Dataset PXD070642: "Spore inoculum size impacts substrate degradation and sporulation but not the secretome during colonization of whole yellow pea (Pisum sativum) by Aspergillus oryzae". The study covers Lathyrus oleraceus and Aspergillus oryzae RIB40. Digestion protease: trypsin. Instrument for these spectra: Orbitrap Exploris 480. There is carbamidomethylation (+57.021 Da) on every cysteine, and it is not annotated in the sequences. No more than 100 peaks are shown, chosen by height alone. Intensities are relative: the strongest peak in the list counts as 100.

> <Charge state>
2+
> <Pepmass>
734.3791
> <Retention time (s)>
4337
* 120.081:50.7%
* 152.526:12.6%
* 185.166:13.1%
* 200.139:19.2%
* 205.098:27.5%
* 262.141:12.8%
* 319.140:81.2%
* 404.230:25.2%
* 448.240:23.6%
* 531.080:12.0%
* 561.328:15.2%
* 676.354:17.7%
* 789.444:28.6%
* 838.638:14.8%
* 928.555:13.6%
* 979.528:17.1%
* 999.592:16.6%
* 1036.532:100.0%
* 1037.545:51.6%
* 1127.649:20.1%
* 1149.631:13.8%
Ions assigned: y2 = 262.141; y4 = 448.240; y5 = 561.328; y6 = 676.354; y7 = 789.444; y8 = 979.528; y9 = 1036.532; y10 = 1149.631; b2 = 205.098; b3 = 319.140; Imm-F = 120.081; y9 iso1 = 1037.545
Proposed sequence: FGNIGW[+3.9949]IDLSVDK
Confidence: 90%
Next best: none
PTMs: oxidation to kynurenine on W6; Protein's organism: Aspergillus oryzae; Measured neutral mass: 1466.744 Da; Order not fixed by the main ion series: F1-G2, S10-V11, D12-K13